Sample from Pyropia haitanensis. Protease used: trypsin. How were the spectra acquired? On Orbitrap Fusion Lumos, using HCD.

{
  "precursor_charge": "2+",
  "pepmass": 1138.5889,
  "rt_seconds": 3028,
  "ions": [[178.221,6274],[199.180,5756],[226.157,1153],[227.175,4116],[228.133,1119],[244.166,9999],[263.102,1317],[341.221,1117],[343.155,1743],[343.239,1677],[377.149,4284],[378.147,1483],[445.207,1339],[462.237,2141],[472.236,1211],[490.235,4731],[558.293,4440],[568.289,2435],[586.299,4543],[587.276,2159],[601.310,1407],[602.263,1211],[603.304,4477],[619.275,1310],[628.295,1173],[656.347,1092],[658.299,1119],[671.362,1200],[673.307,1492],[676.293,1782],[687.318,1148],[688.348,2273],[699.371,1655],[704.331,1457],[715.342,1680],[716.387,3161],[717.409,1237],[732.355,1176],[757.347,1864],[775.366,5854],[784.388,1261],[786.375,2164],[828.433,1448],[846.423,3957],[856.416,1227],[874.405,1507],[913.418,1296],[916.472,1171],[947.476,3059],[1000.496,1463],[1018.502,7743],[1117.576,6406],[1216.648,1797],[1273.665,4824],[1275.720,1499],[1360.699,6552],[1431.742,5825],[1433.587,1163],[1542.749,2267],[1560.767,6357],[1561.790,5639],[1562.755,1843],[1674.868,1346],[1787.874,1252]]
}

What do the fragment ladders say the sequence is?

The neutral mass of the precursor (m/z 1138.5889, 2+) is 2275.163 Da.

From the C-terminus, the y series, with water plus one proton (19.018) as its origin:
y2 244.166: +225.148 = possibly K + P (order not shown)
y3 343.239: +99.073 = V
y5 601.310: +258.071 = maybe E + E
y6 688.348: +87.038 = S
y8 846.423: +158.075 = possibly A + S, or G + T (order not shown)
y9 947.476: +101.053 = T
y10 1018.502: +71.026 = A
y11 1117.576: +99.074 = V
y12 1216.648: +99.072 = V
y13 1273.665: +57.017 = G
y14 1360.699: +87.034 = S
y15 1431.742: +71.043 = A
y16 1560.767: +129.025 = E
From the final y ion to the whole peptide (MH+): 715.40 = residues not identified by this step

b series, read from the N-terminus, starting from a proton (1.007):
b2 227.175: +226.168 = maybe L/I + L/I
b 603.304: +376.129 = residues not identified by this step
b 716.387: +113.083 = L/I
b 916.472: +200.085 = possibly A + E (order not shown)

Partial sequence: <gap 226.168><gap 376.129>LEASGVVAT<gap 158.075>S<gap 258.071>V<gap 225.148>. L stands for leucine or isoleucine, which have the same mass.

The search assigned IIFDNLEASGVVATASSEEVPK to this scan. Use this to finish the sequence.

226.168 = II (calculated 226.168)
376.129 = FDN (calculated 376.138)
158.075 = AS (calculated 158.069)
258.071 = EE (calculated 258.085)
225.148 = PK (calculated 225.148)
The peptide's calculated mass is 2275.158 Da.

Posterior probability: 0.99
Matched peaks: y2 = 244.17, y3 = 343.24, y5 = 601.31, y6 = 688.35, y8 = 846.42, y9 = 947.48, y10 = 1018.50, y11 = 1117.58, y12 = 1216.65, y13 = 1273.67, y14 = 1360.70, y15 = 1431.74, y16 = 1560.77, y18 = 1787.87, b2 = 227.18, b5 = 603.30, b6 = 716.39, b8 = 916.47, y2-H2O = 226.16, y10-H2O = 1000.50, y16-H2O = 1542.75, y17-H2O 2+ = 828.43, b6-NH3 = 699.37, a2 = 199.18, internal-NL = 228.13, internal-FD = 263.10